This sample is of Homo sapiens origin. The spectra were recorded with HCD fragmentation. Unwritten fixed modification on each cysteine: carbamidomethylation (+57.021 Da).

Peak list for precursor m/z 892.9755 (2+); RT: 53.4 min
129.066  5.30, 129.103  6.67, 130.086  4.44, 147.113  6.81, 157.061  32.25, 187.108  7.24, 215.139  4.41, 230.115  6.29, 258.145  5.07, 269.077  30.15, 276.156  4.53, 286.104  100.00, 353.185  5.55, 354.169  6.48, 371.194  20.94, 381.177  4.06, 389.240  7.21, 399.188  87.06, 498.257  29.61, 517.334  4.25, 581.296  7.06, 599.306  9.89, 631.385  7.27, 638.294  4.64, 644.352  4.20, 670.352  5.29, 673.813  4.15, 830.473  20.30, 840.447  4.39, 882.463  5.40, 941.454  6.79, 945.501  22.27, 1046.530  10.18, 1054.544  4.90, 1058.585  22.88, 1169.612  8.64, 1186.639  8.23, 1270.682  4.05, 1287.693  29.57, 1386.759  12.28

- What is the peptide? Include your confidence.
  1. [Acetyl]-NEIVTQIDAQNKLEK (prob. 99%)

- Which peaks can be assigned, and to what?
  b2 at 286.10, b3 at 399.19, b1 at 157.06, b2-NH3 at 269.08, b4 at 498.26, y11 at 1287.69, y9 at 1058.59, y8 at 945.50, a3 at 371.19, y7 at 830.47, y12 at 1386.76, b5 at 599.31, y10-NH3 at 1169.61, y10 at 1186.64, y5 at 631.39, y3 at 389.24, b5-H2O at 581.30, y1 at 147.11, y1-H2O at 129.10, internal TQ at 230.12, a1 at 129.07, y2-H2O at 258.15, y2 at 276.16, y1-NH3 at 130.09, b7 at 840.45, y4 at 517.33, y11++ at 644.35, b3-H2O at 381.18

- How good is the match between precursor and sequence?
  With a calculated m/z of 892.9731, the error comes to +2.7 ppm.

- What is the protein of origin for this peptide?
  AP-3 complex subunit sigma-1 (AP3S1, Q92572), residues 135 to 149.

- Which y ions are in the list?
  y1, y2, y3, y4, y5, y7, y8, y9, y10, y11 and y12.